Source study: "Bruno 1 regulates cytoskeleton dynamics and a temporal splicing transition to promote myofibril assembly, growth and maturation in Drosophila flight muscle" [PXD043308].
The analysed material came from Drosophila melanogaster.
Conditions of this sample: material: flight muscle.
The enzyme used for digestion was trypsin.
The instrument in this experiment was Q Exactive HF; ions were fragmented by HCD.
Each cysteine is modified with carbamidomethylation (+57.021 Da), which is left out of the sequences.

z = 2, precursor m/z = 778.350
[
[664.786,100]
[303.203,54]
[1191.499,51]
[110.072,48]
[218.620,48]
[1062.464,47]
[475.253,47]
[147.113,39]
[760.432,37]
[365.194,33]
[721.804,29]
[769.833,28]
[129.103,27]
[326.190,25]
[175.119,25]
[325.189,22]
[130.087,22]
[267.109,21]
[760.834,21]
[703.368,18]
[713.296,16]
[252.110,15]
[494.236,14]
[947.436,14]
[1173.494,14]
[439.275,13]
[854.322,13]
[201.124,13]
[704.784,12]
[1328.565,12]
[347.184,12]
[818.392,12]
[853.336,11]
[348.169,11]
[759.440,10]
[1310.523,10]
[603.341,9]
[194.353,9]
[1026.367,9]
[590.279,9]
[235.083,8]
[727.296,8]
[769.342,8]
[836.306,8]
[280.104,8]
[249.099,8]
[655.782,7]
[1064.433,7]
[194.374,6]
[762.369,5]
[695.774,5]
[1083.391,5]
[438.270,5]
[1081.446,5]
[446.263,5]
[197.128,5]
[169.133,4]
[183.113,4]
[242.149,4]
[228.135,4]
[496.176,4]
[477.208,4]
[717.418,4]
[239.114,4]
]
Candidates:
1. INHEDEDLDGDGVK, 0.99
Chemical formula: C63H98N18O28; Matched intensity: 69%; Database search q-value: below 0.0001; Measured neutral mass: 1554.685 Da; Stretches of unproven order: G10-D11
Peak labels: 664.786 = y12++, 303.203 = y3+, 1191.499 = y11+, 110.072 = imm. H, 1062.464 = y10+, 475.253 = y5+, 147.113 = y1+, 365.194 = b3+, 721.804 = y13++, 769.833 = prec-NH3++, 129.103 = y1-H2O+, 130.087 = y1-NH3+, 267.109 = HE internal, 703.368 = y7+, 713.296 = y13-NH3++, 252.110 = NH internal, 494.236 = b4+, 947.436 = y9+, 1173.494 = y11-H2O+, 1328.565 = y12+, 347.184 = b3-H2O+, 818.392 = y8+, 853.336 = b7+, 348.169 = b3-NH3+, 1310.523 = b12+, 590.279 = y6+, 769.342 = prec-H2O++, 836.306 = b7-NH3+, 249.099 = HE-H2O internal, 655.782 = y12-H2O++, 1081.446 = b9+, 228.135 = b2+, 496.176 = NHED internal, 477.208 = b4-NH3+, 239.114 = HE-CO internal